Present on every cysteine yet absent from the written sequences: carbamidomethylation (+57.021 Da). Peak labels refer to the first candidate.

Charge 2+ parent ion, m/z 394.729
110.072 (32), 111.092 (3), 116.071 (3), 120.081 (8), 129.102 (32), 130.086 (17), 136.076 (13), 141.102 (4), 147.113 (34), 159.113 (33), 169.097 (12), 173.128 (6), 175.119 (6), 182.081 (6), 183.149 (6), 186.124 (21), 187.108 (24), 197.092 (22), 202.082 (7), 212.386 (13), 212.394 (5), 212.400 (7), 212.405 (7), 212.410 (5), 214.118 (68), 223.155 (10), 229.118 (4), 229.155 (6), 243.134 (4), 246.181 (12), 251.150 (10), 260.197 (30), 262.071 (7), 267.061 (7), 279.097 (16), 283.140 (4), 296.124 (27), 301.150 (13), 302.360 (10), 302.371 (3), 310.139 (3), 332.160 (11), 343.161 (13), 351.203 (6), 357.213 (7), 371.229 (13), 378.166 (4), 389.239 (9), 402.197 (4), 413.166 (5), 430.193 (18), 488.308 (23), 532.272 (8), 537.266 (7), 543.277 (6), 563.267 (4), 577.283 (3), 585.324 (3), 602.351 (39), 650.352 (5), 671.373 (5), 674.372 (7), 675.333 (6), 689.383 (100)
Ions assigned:
- 147.113: y1
- 260.197: y2
- 389.239: y3
- 488.308: y4
- 602.351: y5
- 689.383: y6
- 187.108: b2
- 301.150: b3
- 129.102: y1-H2O
- 130.086: y1-NH3
- 371.229: y3-H2O
- 585.324: y5-NH3
- 671.373: y6-H2O
- 169.097: b2-H2O
- 283.140: b3-H2O
- 159.113: a2
- 186.124: int. NV-CO
- 202.082: int. SN
- 214.118: int. NV
- 229.118: int. VE
- 243.134: int. EI
- 343.161: int. NVE
- 430.193: int. SNVE
Possible identities:
1. VSNVEIK	confident, 99%
Modifications: none
Intensity explained: 61%
Backbone bonds with an ion: 6 of 6
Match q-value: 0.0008
Order not shown by the fragments: none

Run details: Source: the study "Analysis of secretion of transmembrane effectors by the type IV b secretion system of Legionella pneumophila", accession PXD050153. The sample analysed here came from Legionella pneumophila. The digestion used trypsin. Fragmentation by HCD; spectra measured on Q Exactive.